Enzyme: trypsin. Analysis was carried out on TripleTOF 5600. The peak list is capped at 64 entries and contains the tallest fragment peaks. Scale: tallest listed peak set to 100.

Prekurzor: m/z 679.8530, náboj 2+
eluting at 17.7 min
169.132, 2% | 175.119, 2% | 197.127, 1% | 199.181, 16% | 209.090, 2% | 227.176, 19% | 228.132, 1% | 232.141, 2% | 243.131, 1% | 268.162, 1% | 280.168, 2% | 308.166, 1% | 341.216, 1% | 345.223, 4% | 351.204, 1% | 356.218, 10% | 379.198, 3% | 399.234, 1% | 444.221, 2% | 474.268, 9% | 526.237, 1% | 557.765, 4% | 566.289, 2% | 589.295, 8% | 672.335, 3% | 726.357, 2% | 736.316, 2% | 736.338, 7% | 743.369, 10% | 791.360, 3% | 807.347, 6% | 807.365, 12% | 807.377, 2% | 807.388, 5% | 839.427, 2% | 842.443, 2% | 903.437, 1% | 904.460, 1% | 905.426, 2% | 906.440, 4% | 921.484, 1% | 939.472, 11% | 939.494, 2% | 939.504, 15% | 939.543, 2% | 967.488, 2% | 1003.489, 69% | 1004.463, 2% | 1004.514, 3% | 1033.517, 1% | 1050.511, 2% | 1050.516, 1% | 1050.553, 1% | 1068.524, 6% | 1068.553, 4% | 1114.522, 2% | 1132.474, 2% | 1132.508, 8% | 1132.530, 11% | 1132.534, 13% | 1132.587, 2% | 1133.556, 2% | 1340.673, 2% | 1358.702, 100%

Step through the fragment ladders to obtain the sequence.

Precursor at m/z 679.8530 and 2+, hence neutral mass 1357.691 Da.

The y-ion series, read from the C-terminus, with a start of 19.018 (water plus a proton):
y1 175.119: +156.101 = R
y3 345.223: +170.104 = tentatively A + V, or G + L/I, order unknown
y4 474.268: +129.045 = E
y5 589.295: +115.027 = D
y6 736.338: +147.043 = M(+15.99)
y7 807.365: +71.027 = A
y8 906.440: +99.075 = V
y9 1003.489: +97.049 = P
y10 1132.530: +129.041 = a mass that would fit E
How far from the last y ion to MH+? 226.17 = a mass that would fit L/I + L/I

b ions in order from the N-terminus, measured from a proton (1.007):
b2 227.176: +226.169 = a mass that would fit L/I + L/I
b3 356.218: +129.042 = a mass that would fit E

Result: <gap 226.169><gap 129.042>PVAM(+15.99)DE<gap 170.104>R, incomplete where a mass is shown.

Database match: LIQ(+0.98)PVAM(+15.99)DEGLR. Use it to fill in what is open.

226.169 = LI (calculated 226.168)
129.042 = Q(+0.98) (calculated 129.043)
170.104 = GL (calculated 170.106)
Peptide mass: 1357.691 Da (calculated).

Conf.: 0.99
Peak annotations: 1358.702 precursor, 1003.489 y9, 227.176 b2, 199.181 a2, 807.365 y7, 1132.530 y10, 743.369 y7-CH4SO, 356.218 b3, 474.268 y4, 589.295 y5, 736.338 y6, 1068.524 y10-CH4SO, 557.765 y10-H2O++, 906.440 y8, 345.223 y3, 672.335 y6-CH4SO, 1114.522 y10-H2O, 169.132 int PV-CO, 842.443 y8-CH4SO, 175.119 y1, 939.494 y9-CH4SO, 243.131 int IQ(+0.98), 197.127 int PV, 268.162 int PVA